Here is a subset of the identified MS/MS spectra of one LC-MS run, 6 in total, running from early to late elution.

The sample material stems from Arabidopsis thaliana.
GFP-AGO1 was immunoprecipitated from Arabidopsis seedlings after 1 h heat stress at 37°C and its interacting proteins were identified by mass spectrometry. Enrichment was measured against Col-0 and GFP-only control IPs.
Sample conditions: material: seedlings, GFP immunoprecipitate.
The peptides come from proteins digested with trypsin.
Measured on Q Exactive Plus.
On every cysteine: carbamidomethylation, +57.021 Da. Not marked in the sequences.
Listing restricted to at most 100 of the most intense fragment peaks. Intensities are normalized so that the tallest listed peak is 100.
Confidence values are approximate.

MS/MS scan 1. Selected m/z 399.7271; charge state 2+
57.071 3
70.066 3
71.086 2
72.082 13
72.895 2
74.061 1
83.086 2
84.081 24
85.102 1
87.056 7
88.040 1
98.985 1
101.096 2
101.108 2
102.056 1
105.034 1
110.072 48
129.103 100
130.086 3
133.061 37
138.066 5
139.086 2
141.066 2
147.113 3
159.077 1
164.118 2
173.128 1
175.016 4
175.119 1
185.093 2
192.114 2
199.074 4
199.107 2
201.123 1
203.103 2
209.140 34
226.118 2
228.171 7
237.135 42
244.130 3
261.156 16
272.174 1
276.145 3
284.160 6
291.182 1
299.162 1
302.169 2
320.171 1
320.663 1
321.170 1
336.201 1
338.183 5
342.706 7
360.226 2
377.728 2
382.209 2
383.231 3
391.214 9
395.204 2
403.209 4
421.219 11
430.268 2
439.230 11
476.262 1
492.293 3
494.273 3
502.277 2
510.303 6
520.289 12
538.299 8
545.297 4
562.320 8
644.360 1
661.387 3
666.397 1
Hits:
1) HVTTVKN (0.99)
Labelled peaks: imm H (110.072) | b2 (237.135) | y1 (133.061) | a2 (209.140) | imm K-NH3 (84.081) | y2 (261.156) | imm V (72.082) | b5-H2O (520.289) | b4 (439.230) | b4-H2O (421.219) | parent-NH3++ (391.214) | y5 (562.320) | b5 (538.299) | imm N (87.056) | int. VK (228.171) | a5 (510.303) | int. VTT-H2O (284.160) | b3 (338.183) | y5-NH3 (545.297) | y2-NH3 (244.130) | y6 (661.387) | imm K (101.108) | int. TT-H2O (185.093) | y3 (360.226) | int. VTT (302.169) | int. TT (203.103) | int. TTVK (430.268) | y6-NH3 (644.360) | b6 (666.397) | b3-H2O (320.171) | int. VT (201.123) | int. VT-CO (173.128) | imm T (74.061)

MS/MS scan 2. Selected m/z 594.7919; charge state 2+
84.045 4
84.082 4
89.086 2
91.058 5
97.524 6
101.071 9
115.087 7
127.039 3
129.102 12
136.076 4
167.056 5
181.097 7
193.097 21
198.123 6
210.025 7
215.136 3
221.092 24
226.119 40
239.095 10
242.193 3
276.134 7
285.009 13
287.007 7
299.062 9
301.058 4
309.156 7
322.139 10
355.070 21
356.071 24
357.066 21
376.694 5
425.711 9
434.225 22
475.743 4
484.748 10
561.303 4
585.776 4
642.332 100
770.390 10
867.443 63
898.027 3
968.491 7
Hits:
1) GYTPQPQQGGR (0.90)
Labelled peaks: y6 (642.332) | y8 (867.443) | int. PQ (226.119) | b2 (221.092) | y8++ (434.225) | a2 (193.097) | y7 (770.390) | y9++ (484.748) | b3 (322.139) | y8-NH3++ (425.711) | imm Q (101.071) | y9 (968.491) | int. PQ-CO (198.123) | y9-H2O++ (475.743) | imm Q-NH3 (84.045) | imm Y (136.076)

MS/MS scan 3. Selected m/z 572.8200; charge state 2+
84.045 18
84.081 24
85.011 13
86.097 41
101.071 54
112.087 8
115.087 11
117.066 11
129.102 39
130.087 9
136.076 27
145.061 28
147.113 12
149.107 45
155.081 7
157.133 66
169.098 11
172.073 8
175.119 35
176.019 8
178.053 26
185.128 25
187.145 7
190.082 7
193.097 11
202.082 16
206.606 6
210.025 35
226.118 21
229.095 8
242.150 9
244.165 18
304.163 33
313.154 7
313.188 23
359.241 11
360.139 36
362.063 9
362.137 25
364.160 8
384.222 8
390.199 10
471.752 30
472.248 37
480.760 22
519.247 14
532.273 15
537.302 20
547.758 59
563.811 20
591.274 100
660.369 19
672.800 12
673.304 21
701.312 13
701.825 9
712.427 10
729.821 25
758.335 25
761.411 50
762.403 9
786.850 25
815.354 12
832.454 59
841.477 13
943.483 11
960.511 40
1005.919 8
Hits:
1) ALQATKVEER (0.99)
Labelled peaks: a2 (157.133) | y7 (832.454) | imm Q (101.071) | y6 (761.411) | imm L/I (86.097) | y8 (960.511) | y8-NH3++ (472.248) | y1 (175.119) | y2 (304.163) | y8-H2O++ (471.752) | b2 (185.128) | imm K-NH3 (84.081) | b3 (313.188) | y8++ (480.760) | y9++ (537.302) | parent-H2O++ (563.811) | y5 (660.369) | imm E-H2O (84.045) | y4 (532.273) | b8 (841.477) | y8-NH3 (943.483) | imm R-NH3 (112.087) | b4 (384.222)

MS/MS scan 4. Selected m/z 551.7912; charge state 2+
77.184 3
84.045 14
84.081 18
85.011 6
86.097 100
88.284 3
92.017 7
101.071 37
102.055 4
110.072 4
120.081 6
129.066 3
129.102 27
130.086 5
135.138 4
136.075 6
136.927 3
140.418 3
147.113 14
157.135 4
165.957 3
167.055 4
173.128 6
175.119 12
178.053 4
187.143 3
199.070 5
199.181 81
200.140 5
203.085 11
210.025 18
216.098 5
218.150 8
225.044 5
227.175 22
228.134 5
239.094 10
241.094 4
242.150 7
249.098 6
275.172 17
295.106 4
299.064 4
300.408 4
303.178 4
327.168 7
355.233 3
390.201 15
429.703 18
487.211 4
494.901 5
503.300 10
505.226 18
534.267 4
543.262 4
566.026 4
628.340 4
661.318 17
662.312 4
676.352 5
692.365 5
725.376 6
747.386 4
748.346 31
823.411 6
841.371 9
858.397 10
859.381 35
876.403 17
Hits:
1) LIQSGVDDGAK (0.99)
Labelled peaks: imm L/I (86.097) | a2 (199.181) | imm Q (101.071) | y9-NH3 (859.381) | y8 (748.346) | y1-H2O (129.102) | b2 (227.175) | imm K-NH3 (84.081) | y9-H2O++ (429.703) | y5 (505.226) | y3 (275.172) | y9 (876.403) | y7 (661.318) | y4 (390.201) | y1 (147.113) | imm Q-NH3 (84.045) | y9-H2O (858.397) | y2 (218.150) | int. IQ (242.150) | int. QS (216.098) | y1-NH3 (130.086) | y2-H2O (200.140) | y5-H2O (487.211) | b3 (355.233) | int. GA (129.066)

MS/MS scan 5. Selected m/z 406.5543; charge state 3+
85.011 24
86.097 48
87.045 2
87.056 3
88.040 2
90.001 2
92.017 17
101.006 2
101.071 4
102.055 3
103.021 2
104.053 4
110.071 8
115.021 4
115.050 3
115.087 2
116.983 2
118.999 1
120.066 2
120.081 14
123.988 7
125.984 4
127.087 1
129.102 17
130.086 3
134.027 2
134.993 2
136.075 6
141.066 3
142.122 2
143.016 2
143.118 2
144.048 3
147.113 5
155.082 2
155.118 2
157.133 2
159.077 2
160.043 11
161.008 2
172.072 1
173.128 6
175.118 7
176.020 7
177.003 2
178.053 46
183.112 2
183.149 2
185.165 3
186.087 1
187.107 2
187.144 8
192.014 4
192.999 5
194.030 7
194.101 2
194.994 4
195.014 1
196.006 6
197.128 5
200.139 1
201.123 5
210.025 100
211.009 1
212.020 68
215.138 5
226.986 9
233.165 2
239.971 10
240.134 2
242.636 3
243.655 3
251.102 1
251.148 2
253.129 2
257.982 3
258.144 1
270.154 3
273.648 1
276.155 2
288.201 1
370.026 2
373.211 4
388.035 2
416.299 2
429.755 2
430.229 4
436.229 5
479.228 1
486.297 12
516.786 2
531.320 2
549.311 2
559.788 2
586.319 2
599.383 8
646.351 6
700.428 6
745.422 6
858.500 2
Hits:
1) GGASSIVDDLKR (0.90)
Labelled peaks: imm L/I (86.097) | y1 (175.118) | y6 (745.422) | y5 (646.351) | y6++ (373.211) | b2 (115.050) | a2 (87.056) | imm D (88.040) | y3 (416.299) | y4 (531.320) | y7 (858.500) | y7++ (429.755) | y9++ (516.786) | y3-NH3++ (200.139) | b3 (186.087)

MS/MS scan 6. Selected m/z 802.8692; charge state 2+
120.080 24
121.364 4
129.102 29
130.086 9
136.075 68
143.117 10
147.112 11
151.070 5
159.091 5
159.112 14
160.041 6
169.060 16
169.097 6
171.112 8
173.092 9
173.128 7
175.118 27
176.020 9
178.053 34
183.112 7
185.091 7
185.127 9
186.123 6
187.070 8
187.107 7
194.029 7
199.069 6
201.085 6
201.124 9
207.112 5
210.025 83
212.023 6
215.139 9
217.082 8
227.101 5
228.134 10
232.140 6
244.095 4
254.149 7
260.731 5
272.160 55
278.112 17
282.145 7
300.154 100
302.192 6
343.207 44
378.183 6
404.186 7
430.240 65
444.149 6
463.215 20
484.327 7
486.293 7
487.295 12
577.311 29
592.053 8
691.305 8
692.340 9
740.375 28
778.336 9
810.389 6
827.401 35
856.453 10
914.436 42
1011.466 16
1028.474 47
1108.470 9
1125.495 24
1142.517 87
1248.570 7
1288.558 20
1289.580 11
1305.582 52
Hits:
1) [+42.0106]-SGLYNNSSYFSPAR (0.99)
Labelled peaks: b3 (300.154) | y10 (1142.517) | imm Y (136.075) | y4 (430.240) | a3 (272.160) | y11 (1305.582) | y9 (1028.474) | y3 (343.207) | y8 (914.436) | y7 (827.401) | y5 (577.311) | y6 (740.375) | y1 (175.118) | y10-NH3 (1125.495) | imm F (120.080) | y11-NH3 (1288.558) | b4 (463.215) | int. YN (278.112) | b2-H2O (169.060) | int. GL-CO (143.117) | b7 (778.336) | int. GL (171.112) | b2 (187.070) | b6 (691.305) | int. SP (185.091) | b3-H2O (282.145) | int. PA (169.097)